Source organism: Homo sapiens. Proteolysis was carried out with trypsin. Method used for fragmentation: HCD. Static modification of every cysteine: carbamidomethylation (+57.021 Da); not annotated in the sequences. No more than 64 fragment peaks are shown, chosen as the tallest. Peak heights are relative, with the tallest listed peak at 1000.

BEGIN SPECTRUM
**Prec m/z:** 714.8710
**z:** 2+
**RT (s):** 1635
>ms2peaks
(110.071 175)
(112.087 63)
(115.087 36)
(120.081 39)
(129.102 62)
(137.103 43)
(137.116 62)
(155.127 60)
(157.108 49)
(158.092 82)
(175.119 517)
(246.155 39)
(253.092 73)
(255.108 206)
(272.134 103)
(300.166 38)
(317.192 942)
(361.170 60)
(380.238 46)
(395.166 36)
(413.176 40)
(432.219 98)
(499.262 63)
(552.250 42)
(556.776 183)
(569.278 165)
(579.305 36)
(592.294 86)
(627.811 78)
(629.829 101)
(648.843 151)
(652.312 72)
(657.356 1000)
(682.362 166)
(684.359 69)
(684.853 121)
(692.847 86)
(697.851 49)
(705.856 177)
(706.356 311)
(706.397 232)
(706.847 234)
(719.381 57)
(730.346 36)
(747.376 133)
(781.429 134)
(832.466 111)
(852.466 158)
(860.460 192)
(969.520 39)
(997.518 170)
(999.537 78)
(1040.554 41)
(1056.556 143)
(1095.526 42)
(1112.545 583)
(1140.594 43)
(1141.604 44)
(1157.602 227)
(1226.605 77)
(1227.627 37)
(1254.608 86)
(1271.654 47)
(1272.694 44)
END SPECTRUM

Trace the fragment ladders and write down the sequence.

Given a precursor m/z of 714.8710 and a charge of 2+, the neutral mass equals 1427.727 Da.

Starting from water plus a proton (19.018), the y series reads from the C-terminus:
y1 175.119: +156.101 = R
y2 246.155: +71.036 = A
y3 317.192: +71.037 = A
y4 432.219: +115.027 = D
y5 569.278: +137.059 = H
y6 682.362: +113.084 = L/I
y7 781.429: +99.067 = V
y8 852.466: +71.037 = A
y9 999.537: +147.071 = F
y10 1056.556: +57.019 = G
y11 1157.602: +101.046 = T
Step from the final y ion to the whole peptide (MH+): 271.13 = a gap that may be D + R (this step gives no order)

Beginning at a proton (1.007), read the b ions from the N-terminus:
b2 272.134: +271.127 = a gap that may be D + R (this step gives no order)
b(n) 747.376: +475.242 = an unread stretch
b(n) 860.460: +113.084 = L/I
b(n) 997.518: +137.058 = H
b(n) 1112.545: +115.027 = D
b(n) 1254.608: +142.063 = perhaps A + A
Taking water and the last b ion from MH+ leaves 156.12 = R

Partial sequence: <gap 271.127>TGFAVLHDAAR. Each L may be isoleucine.

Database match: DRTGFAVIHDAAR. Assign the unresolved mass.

271.127 = DR (calculated 271.128)
Peptide mass: 1427.727 Da (calculated).

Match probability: 99%
Fragment assignments:
110.071 immonium H
112.087 immonium R-17
120.081 immonium F
157.108 y(1)-18
158.092 y(1)-17
175.119 y(1)
246.155 y(2)
253.092 int HD
255.108 b(2)-17
272.134 b(2)
300.166 y(3)-17
317.192 y(3)
395.166 int HDAA
413.176 b(4)-17
432.219 y(4)
499.262 b(9)^2
552.250 y(5)-17
556.776 b(10)^2
569.278 y(5)
579.305 y(11)^2
592.294 b(11)^2
627.811 b(12)^2
648.843 y(12)-17^2
657.356 y(12)^2
682.362 y(6)
706.356 prec-17^2
719.381 a(7)
730.346 b(7)-17
747.376 b(7)
781.429 y(7)
832.466 a(8)
852.466 y(8)
860.460 b(8)
969.520 a(9)
997.518 b(9)
999.537 y(9)
1056.556 y(10)
1095.526 b(10)-17
1112.545 b(10)
1157.602 y(11)
1254.608 b(12)